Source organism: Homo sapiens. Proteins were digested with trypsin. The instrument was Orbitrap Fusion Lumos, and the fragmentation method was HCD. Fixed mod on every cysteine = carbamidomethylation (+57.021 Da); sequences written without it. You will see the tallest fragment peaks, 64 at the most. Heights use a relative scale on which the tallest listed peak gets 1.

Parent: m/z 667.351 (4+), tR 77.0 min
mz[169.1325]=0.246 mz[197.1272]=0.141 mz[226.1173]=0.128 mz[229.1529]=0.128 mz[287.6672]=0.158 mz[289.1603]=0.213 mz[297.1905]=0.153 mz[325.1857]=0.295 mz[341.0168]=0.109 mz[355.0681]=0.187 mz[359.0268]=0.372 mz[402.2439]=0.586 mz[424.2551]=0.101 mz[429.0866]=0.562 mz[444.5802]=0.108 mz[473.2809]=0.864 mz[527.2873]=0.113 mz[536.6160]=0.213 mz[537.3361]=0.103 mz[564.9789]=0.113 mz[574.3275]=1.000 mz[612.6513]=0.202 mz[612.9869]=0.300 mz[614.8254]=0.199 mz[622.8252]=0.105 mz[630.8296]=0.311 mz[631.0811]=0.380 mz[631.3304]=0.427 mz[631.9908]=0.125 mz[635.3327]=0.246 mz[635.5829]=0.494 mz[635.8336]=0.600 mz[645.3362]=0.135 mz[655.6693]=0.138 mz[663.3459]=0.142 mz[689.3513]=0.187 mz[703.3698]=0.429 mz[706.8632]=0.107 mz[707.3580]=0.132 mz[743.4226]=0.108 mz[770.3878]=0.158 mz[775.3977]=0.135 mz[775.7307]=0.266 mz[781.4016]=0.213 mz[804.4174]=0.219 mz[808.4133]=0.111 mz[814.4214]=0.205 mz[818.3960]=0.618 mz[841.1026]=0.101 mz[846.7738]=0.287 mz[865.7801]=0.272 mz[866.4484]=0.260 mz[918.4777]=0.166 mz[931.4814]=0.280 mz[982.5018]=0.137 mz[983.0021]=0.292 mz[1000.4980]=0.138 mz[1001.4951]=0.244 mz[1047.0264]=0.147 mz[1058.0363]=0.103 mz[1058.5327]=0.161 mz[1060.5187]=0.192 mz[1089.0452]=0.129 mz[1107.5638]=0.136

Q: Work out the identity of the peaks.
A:
y2+ +NR: 289.1603
y3+ +L: 402.2439
y4+ +A: 473.2809
y5+ +T: 574.3275
y5++: 287.6672
y6+ +E: 703.3698
y7+ +D: 818.3960
y8+ +L: 931.4814
y9+ +E: 1060.5187
y17++: 1001.4951
y18++ +L: 1058.0363
y19++ +V: 1107.5638
y20+++ +Q: 781.4016
y21+++ +V: 814.4214
y22+++ +P: 846.7738
y22++++: 635.3327
y23+++ +G: 865.7801
b3+ +AGP: 226.1173
b4+ +V: 325.1857
b18++: 982.5018
b19++ +E: 1047.0264
b20-NH3++: 1089.0452
a4+: 297.1905
internal PV-CO: 169.1325
internal PV: 197.1272
internal PVQV: 424.2551
internal PVQVL: 537.3361
y22++++ 13C: 635.5829
y22++++ 13C2: 635.8336
b18++ 13C: 983.0021
y18++ 13C: 1058.5327

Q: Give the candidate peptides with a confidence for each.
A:
- AGPVQVLIVKDDHSFELDETALNR (99%)